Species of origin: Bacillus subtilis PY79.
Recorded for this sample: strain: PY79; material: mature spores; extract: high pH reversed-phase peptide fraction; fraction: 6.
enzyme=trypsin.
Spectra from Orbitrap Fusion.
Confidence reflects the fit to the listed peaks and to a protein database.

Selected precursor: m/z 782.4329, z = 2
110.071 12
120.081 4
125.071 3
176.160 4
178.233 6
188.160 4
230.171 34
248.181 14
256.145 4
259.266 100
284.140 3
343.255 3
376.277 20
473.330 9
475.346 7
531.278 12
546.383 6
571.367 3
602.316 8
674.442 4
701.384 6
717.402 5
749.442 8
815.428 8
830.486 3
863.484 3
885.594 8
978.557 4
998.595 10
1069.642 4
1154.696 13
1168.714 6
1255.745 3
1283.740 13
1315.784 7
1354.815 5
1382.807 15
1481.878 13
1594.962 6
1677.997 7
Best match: [TMT6plex]-WDAVNPFEK[TMT6plex] (confidence 0.99)
Calculated mass: 1562.8499 Da; Precursor mass error: +0.9 ppm; Bonds covered: 5 of 8; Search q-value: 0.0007; Protein: Benzaldehyde dehydrogenase YfmT (yfmT, O06478); Position in protein: 61-69; Organism: Bacillus subtilis; Measured neutral mass: 1562.851 Da
Matched peaks: 120.081 -> immonium F, 230.171 -> intact tag, 376.277 -> y1, 531.278 -> b2, 602.316 -> b3, 701.384 -> b4, 749.442 -> y4, 815.428 -> b5, 863.484 -> y5
Likely co-fragmented peptide: [TMT6plex]-ANLK[TMT6plex]PGDEVVITYM[Oxidation]EHHANIIPWQQAVK[TMT6plex]/5 at m/z 781.83, with 475.346 -> y2, 546.383 -> y3, 674.442 -> y4, 885.594 -> b4, 1154.696 -> b7, 1283.740 -> b8, 1382.807 -> b9, 1481.878 -> b10, 1594.962 -> b11